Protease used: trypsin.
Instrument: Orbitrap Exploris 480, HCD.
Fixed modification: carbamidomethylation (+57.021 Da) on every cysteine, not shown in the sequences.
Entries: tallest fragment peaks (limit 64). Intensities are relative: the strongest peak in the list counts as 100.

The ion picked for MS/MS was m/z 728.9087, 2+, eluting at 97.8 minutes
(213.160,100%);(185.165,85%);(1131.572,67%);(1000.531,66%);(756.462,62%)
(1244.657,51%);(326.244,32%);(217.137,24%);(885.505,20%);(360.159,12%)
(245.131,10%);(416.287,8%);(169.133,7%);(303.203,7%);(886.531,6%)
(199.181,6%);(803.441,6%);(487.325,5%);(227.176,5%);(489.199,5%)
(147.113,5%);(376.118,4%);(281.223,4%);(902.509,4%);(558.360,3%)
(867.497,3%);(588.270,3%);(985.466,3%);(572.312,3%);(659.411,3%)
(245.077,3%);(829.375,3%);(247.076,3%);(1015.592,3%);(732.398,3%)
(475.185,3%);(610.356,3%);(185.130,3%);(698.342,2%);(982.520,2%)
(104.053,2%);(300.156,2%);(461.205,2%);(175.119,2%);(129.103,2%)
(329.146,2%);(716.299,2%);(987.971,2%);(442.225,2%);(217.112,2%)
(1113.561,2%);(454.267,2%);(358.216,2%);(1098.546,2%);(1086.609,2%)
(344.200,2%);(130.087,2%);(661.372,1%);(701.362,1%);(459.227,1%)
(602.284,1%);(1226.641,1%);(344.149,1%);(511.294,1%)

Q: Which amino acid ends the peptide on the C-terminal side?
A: Lysine [K].

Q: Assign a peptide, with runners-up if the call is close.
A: VIIMDEPTAALGVK
Certainty: near certain, 99%

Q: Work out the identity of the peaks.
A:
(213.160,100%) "b2+";(185.165,85%) "a2+";(1131.572,67%) "y11+";(1000.531,66%) "y10+";(756.462,62%) "y8+"
(1244.657,51%) "y12+";(326.244,32%) "b3+";(217.137,24%) "int IM-CO";(885.505,20%) "y9+";(360.159,12%) "int IMD"
(245.131,10%) "int IM";(416.287,8%) "y4+";(169.133,7%) "?";(303.203,7%) "y3+";(886.531,6%) "?"
(199.181,6%) "int II-CO";(803.441,6%) "?";(487.325,5%) "y5+";(227.176,5%) "int II";(489.199,5%) "int IMDE"
(147.113,5%) "y1+";(376.118,4%) "int MDE";(281.223,4%) "?";(902.509,4%) "?";(558.360,3%) "y6+"
(867.497,3%) "y9-H2O+";(588.270,3%) "?";(985.466,3%) "?";(572.312,3%) "b5+";(659.411,3%) "y7+"
(245.077,3%) "int DE";(829.375,3%) "?";(247.076,3%) "int MD";(1015.592,3%) "?";(732.398,3%) "?"
(475.185,3%) "?";(610.356,3%) "?";(185.130,3%) "?";(698.342,2%) "?";(982.520,2%) "y10-H2O+"
(104.053,2%) "imm(M)";(300.156,2%) "?";(461.205,2%) "?";(175.119,2%) "?";(129.103,2%) "y1-H2O+"
(329.146,2%) "?";(716.299,2%) "?";(987.971,2%) "?";(442.225,2%) "?";(217.112,2%) "?"
(1113.561,2%) "y11-H2O+";(454.267,2%) "int PTAAL";(358.216,2%) "int IIM";(1098.546,2%) "?";(1086.609,2%) "?"
(344.200,2%) "?";(130.087,2%) "y1-NH3+";(661.372,1%) "?";(701.362,1%) "?";(459.227,1%) "?"
(602.284,1%) "?";(1226.641,1%) "y12-H2O+";(344.149,1%) "?";(511.294,1%) "?"
Apparently also in the isolation window: IADAALVAAATLSNR (2+, m/z 728.91): 175.119 -> y1+, 185.130 -> b2+, 300.156 -> b3+, 732.398 -> y7+, 803.441 -> y8+, 902.509 -> y9+, 1015.592 -> y10+